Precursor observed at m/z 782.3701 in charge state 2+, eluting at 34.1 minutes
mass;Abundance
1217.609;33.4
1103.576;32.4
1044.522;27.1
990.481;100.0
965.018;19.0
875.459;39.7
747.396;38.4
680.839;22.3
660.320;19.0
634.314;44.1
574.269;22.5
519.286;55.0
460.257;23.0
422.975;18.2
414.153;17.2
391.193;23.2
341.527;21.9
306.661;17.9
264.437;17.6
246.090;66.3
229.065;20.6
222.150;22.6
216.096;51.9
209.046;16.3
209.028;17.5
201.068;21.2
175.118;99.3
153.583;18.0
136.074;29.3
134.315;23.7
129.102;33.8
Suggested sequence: MNTNIDQIDKTDR (very strong, 99%)
Monoisotopic mass: 1562.7359 Da; Share of listed intensity explained: 62%; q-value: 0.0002
Assigned peaks: 175.12 y1 +R; 391.19 y3 +TD; 519.29 y4 +K; 634.31 y5 +D; 747.40 y6 +I; 875.46 y7 +Q; 990.48 y8 +D; 1103.58 y9 +I; 1217.61 y10 +N; 246.09 b2 +MN; 574.27 b5 +TNI; 229.07 b2-NH3; 216.10 internal NT

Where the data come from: The biological source of the sample is Nitrospira moscoviensis. The sample was digested using trypsin. For these measurements the instrument was Q Exactive.